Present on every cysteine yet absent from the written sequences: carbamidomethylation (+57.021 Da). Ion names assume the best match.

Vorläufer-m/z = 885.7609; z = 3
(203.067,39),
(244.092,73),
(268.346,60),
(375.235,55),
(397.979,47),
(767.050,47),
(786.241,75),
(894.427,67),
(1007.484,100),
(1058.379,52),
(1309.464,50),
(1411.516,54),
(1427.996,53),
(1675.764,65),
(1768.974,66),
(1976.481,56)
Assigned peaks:
y3	375.235
b2	244.092
b16++	894.427
Likeliest peptide: ENLNTAPQLPNHEVTETYGGDTVR
Match probability: 60%
Could also be: something else, probability 40%

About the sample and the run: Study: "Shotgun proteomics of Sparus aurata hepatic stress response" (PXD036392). Taxon: Sparus aurata. The sample: material: liver; trial: net handling; time: 45 days. The protein sample was treated with trypsin for digestion. The instrument used was Q Exactive.